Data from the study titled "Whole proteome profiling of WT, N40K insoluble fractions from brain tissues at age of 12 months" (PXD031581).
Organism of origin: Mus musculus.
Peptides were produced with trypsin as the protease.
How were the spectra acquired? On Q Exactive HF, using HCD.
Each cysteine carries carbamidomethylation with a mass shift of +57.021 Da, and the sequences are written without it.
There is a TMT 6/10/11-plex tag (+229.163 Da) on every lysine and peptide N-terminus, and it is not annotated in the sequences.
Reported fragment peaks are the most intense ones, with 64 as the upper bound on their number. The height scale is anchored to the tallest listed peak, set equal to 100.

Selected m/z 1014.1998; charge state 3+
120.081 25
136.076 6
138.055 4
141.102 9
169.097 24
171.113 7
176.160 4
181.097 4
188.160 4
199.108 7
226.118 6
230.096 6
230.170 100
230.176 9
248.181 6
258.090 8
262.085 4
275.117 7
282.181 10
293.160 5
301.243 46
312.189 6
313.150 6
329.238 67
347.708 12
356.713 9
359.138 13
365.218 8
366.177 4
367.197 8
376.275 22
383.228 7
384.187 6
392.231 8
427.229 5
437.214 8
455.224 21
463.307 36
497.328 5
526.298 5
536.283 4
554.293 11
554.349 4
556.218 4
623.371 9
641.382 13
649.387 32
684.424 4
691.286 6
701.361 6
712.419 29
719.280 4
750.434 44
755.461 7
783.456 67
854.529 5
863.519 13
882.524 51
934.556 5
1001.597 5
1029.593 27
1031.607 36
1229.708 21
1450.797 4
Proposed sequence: VPAGSAAVFPCM[+15.9949]ASGYPTPAITWSK
Probability correct: 99%
Runners-up: none in contention
PTMs: oxidation on M12; Molecular formula: C133[13C]8H216N30[15N]2O38S2; Theoretical neutral mass: 3039.5604 Da; Matched intensity: 83%; Order taken from the database: P2-A3, P10-Y16, P17-T18
Assignments:
* 120.081 = F immonium
* 136.076 = Y immonium
* 141.102 = PA-CO internal
* 169.097 = PA internal
* 171.113 = AV internal
* 181.097 = PT-H2O internal
* 199.108 = PT internal
* 226.118 = PAG internal
* 230.096 = PC-CO internal
* 230.170 = whole tag
* 258.090 = PC internal
* 282.181 = PAI internal
* 301.243 = a1
* 313.150 = PAGS internal
* 329.238 = b1
* 367.197 = PTPA internal
* 376.275 = y1
* 383.228 = TPAI internal
* 384.187 = PAGSA internal
* 455.224 = PAGSAA internal
* 463.307 = y2
* 497.328 = b3
* 554.349 = b4
* 623.371 = b5-H2O
* 641.382 = b5
* 649.387 = y3
* 684.424 = a6
* 712.419 = b6
* 750.434 = y4
* 755.461 = a7
* 783.456 = b7
* 854.529 = a8
* 863.519 = y5
* 882.524 = b8
* 934.556 = y6
* 1001.597 = a9
* 1029.593 = b9
* 1031.607 = y7
* 1229.708 = y9